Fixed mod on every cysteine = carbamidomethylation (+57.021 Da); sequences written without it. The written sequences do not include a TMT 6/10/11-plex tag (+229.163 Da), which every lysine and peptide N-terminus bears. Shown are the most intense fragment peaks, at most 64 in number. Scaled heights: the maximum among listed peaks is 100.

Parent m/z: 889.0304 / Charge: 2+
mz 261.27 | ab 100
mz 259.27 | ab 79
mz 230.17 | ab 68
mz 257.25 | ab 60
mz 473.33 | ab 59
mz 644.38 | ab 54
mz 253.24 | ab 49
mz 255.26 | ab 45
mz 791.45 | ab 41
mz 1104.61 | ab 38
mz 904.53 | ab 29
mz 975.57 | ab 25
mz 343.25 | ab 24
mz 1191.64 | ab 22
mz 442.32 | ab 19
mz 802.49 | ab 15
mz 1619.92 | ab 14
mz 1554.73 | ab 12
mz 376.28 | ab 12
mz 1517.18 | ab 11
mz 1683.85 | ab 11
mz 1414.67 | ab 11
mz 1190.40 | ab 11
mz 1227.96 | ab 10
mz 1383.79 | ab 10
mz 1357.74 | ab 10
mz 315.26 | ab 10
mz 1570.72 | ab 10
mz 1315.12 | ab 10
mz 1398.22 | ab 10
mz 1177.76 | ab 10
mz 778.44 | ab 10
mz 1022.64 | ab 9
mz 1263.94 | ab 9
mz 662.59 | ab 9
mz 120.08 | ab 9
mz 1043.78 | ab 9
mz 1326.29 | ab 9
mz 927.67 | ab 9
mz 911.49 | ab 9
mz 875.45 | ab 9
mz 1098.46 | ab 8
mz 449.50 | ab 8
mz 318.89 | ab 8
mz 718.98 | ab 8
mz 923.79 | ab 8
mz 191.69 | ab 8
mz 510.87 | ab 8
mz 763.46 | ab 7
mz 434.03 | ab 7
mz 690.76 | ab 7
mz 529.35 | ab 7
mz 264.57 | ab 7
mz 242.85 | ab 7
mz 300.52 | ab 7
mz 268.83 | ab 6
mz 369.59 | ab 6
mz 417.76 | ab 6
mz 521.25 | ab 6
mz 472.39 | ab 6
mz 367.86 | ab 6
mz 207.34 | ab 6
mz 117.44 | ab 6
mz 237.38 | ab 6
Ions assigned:
ion	m/z
y1 +K	376.28
y2 +P	473.33
y5 +ESL	802.49
b1 +L	343.25
b2 +V	442.32
b3 +S	529.35
b4 +D	644.38
b5 +F	791.45
b6 +L	904.53
b7 +A	975.57
b8 +E	1104.61
b9 +S	1191.64
a1	315.26
a5	763.46
immonium F	120.08
cleaved tag	230.17
Shortlist:
  LVSDFLAESLPK - 99%
Chemical formula: C77[13C]8H139N15[15N]2O23 | Mass error: +1.3 ppm | Bond coverage: 11 of 11 | Organism: Mytilus galloprovincialis | Precursor neutral mass: 1776.046 Da

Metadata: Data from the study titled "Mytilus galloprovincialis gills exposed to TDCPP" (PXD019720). Biological source: Mytilus galloprovincialis. Sample conditions: run type: fraction series; material: gills; mixed conditions: control, solvent control (acetone) and TDCPP 10 µg/L at 7 and 28 days; extract: high pH reversed-phase peptide fraction; fraction: fraction 6. Protein digestion was performed with trypsin. Instrument of acquisition: LTQ Orbitrap Elite.